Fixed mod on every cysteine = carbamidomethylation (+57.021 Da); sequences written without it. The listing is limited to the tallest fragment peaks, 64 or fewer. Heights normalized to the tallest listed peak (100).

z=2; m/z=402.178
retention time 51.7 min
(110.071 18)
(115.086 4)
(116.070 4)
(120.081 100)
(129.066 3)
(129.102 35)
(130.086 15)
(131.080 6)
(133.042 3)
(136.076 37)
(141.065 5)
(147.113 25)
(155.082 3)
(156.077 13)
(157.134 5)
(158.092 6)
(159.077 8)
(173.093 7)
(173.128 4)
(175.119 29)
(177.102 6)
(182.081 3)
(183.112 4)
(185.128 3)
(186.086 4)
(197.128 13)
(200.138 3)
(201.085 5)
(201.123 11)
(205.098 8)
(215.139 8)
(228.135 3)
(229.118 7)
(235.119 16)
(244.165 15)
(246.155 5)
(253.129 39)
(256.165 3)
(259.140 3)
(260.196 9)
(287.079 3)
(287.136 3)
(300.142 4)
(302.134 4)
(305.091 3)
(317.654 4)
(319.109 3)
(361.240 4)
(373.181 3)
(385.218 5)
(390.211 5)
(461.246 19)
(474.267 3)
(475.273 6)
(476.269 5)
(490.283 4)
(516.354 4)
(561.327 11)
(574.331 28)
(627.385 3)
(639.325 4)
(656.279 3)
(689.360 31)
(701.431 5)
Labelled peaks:
156.077 y1 +H
253.129 y2 +P
656.279 y6
205.098 b2 +FG
235.119 y2-H2O
177.102 a2
287.079 int GSC-H2O
305.091 int GSC
110.071 H immonium
120.081 F immonium
133.042 C(cam) immonium
Proposed peptides:
* FGSCVPH	25%
* other	75%

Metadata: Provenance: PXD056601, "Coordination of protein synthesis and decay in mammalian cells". This one is from Mus musculus. The enzyme used for digestion was trypsin. Peptides were fragmented with HCD and the spectra were recorded on Orbitrap Exploris 480.